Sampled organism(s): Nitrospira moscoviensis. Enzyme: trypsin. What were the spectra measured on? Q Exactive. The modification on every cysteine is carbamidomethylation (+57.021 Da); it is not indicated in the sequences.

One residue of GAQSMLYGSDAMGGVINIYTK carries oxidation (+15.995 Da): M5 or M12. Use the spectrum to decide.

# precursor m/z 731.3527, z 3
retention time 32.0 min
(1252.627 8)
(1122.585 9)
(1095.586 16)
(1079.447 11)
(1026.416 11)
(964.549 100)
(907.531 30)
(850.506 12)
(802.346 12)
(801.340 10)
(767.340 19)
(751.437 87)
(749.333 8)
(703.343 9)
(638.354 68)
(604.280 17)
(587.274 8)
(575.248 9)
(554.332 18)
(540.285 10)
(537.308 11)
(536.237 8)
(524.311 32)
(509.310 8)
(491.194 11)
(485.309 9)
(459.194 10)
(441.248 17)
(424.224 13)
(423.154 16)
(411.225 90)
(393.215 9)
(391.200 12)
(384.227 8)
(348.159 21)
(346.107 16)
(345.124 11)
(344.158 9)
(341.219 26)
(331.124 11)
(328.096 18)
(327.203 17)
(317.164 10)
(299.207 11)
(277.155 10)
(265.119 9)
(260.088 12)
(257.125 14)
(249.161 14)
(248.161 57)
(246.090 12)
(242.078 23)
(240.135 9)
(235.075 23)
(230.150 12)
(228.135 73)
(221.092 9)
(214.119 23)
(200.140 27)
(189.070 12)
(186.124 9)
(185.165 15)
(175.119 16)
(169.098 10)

Localization to M5 is in line with b6 at 604.280, b7 at 767.340 and y10 at 1095.586; localization to M12 is not. It sits on M5: GAQSM[Oxidation]LYGSDAMGGVINIYTK.

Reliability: 0.99
Identified fragments:
* 189.070 = int. MG
* 200.140 = int. IN-CO
* 214.119 = int. GGV
* 221.092 = int. YG
* 228.135 = int. IN
* 230.150 = y2-H2O
* 235.075 = int. SM[Oxidation]
* 242.078 = int. GSD-H2O
* 246.090 = int. MGG
* 248.161 = y2
* 249.161 = int. LY-CO
* 257.125 = b3
* 260.088 = int. GSD
* 265.119 = int. YT
* 277.155 = int. LY
* 327.203 = int. VIN
* 331.124 = int. GSDA
* 341.219 = int. INI
* 344.158 = b4
* 348.159 = int. SM[Oxidation]L
* 384.227 = int. GVIN
* 391.200 = int. NIY
* 393.215 = y3-H2O
* 411.225 = y3
* 423.154 = int. YGSD
* 491.194 = b5
* 524.311 = y4
* 604.280 = b6
* 638.354 = y5
* 703.343 = b7-CH4SO
* 749.333 = b7-H2O
* 751.437 = y6
* 767.340 = b7
* 850.506 = y7
* 907.531 = y8
* 964.549 = y9
* 1026.416 = b10
* 1079.447 = b11-H2O
* 1095.586 = y10